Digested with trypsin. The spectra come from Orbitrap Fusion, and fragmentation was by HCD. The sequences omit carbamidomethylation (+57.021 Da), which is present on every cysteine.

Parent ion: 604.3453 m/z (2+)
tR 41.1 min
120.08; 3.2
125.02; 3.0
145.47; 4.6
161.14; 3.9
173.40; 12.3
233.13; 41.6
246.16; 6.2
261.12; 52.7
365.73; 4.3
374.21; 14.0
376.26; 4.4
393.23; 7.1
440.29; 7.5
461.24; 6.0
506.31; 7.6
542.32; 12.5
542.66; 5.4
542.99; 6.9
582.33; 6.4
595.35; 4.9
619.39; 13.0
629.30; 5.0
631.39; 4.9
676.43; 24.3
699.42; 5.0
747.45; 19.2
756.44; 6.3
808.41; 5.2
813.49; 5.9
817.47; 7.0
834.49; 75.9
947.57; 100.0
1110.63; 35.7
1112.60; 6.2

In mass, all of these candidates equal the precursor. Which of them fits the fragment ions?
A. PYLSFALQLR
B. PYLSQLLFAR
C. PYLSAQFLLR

B.

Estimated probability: 99%
What each peak is: 947.57 [y8] | 834.49 [y7] | 261.12 [b2] | 233.13 [a2] | 1110.63 [y9] | 747.45 [y6] | 374.21 [b3] | 619.39 [y5] | 506.31 [y4] | 393.23 [y3] | 246.16 [y2] | 461.24 [b4] | 595.35 [parent-H2O++] | 120.08 [immonium F]